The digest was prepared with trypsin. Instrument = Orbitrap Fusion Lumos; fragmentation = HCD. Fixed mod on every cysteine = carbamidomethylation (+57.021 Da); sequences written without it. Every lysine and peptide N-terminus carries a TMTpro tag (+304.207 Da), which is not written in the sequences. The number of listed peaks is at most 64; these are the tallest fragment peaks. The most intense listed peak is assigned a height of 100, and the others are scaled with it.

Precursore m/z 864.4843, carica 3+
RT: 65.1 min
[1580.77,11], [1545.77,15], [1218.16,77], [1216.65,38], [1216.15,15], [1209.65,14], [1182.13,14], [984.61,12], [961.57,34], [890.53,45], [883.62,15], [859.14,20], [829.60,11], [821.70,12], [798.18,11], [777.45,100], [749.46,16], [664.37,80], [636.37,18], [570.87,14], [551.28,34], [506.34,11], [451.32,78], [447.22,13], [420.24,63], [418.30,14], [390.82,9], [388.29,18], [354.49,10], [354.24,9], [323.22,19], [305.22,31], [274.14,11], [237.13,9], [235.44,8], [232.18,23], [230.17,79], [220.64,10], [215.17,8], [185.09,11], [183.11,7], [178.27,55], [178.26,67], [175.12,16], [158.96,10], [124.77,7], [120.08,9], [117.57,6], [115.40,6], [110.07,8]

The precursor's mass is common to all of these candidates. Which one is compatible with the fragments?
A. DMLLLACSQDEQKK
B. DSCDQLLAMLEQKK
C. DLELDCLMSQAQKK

Candidate A. Matches (b and y ions) = 11 for A, 6 for B and 5 for C.

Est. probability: 0.99
Fragment annotation:
  305.22 cleaved tag
  420.24 b1
  451.32 y1
  506.34 y3(2+)
  551.28 b2
  570.87 y4(2+)
  636.37 a3
  664.37 b3
  749.46 a4
  777.45 b4
  883.62 y2
  890.53 b5
  961.57 b6
  1580.77 b11